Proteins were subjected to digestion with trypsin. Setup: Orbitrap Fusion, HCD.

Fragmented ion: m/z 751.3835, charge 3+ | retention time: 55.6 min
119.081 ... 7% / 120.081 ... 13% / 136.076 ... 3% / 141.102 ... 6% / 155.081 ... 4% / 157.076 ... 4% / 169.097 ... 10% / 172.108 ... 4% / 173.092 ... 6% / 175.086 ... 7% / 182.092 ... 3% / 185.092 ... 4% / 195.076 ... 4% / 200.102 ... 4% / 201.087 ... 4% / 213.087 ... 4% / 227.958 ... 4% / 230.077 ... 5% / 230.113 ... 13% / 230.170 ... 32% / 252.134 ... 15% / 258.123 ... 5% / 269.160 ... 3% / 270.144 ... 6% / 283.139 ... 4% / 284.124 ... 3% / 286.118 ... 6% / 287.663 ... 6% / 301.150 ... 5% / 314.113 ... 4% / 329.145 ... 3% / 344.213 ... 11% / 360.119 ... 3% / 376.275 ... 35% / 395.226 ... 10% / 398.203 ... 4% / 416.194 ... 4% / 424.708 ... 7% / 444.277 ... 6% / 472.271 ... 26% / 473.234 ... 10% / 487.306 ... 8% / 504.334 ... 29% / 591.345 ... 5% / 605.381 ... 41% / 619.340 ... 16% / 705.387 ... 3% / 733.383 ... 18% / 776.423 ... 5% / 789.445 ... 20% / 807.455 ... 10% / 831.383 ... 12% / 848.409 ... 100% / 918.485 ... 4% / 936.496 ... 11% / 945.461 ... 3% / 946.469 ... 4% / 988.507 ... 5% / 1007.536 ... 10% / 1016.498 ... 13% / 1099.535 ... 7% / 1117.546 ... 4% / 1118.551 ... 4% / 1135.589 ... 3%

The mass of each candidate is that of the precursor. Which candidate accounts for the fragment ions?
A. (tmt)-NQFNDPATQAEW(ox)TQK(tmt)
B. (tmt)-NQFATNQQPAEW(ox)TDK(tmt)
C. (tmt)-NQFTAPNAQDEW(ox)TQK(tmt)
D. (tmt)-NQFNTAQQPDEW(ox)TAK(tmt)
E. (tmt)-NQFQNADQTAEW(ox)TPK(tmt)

The peptide is (tmt)-NQFNDPATQAEW(ox)TQK(tmt) (A). Ion matches (b and y): 15 for A, 4 for B, 8 for C, 5 for D and 4 for E.

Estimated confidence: 0.90
Ions assigned:
120.081 → imm(F)
141.102 → internal PA-CO
155.081 → internal AT-H2O
169.097 → internal PA
172.108 → internal QA-CO
173.092 → internal AT
185.092 → internal DP-CO
200.102 → internal QA
201.087 → internal AE
213.087 → internal DP
230.077 → internal ND
230.113 → internal TQ
230.170 → intact tag
252.134 → internal PAT-H2O
270.144 → internal PAT
283.139 → internal ATQ-H2O
284.124 → internal DPA
301.150 → internal ATQ
329.145 → internal QAE
344.213 → b1
376.275 → y1
395.226 → y4-H2O²⁺
398.203 → internal PATQ
444.277 → a2
472.271 → b2
487.306 → y2-NH3
504.334 → y2
591.345 → a3
605.381 → y3
619.340 → b3
705.387 → a4
733.383 → b4
789.445 → y4-H2O
807.455 → y4
831.383 → b5-NH3
848.409 → b5
918.485 → y5-H2O
936.496 → y5
945.461 → b6
946.469 → b6 iso1
988.507 → a7
1007.536 → y6
1016.498 → b7
1099.535 → b8-H2O
1117.546 → b8
1118.551 → b8 iso1
1135.589 → y7